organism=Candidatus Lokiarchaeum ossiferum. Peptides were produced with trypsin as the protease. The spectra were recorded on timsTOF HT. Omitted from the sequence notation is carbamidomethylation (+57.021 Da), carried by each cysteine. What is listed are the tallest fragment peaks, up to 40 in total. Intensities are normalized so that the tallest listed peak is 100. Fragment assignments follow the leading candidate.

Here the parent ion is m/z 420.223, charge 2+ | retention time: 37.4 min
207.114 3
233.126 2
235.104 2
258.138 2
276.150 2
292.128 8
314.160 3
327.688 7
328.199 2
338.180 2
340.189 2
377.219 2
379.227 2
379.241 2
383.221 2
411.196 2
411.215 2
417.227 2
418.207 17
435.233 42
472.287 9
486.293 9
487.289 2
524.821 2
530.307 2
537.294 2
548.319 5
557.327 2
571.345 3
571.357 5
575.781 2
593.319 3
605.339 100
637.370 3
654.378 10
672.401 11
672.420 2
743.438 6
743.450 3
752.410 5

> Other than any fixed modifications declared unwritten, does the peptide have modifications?
The answer is no.

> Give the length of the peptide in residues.
A total of 7 residues.

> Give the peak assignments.
338.180 [y(2)+ +YR], 435.233 [y(3)+ +P], 548.319 [y(4)+ +I], 605.339 [y(5)+ +G], 752.410 [y(6)+ +F], 235.104 [b(2)+ +SF], 292.128 [b(3)+ +G], 418.207 [y(3)-NH3+], 530.307 [y(4)-H2O+], 207.114 [a(2)+], 411.215 [p-H2O++]

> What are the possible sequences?
SFGIPYR 99%

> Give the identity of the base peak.
mz=605.339; ion=y(5)+; description=the last 5 residues (GIPYR), charge 1+

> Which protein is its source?
Serine--tRNA ligase (NEF87_002830, A0ABY6HSQ2), residues 312 to 318.

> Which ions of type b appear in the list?
b2 and b3.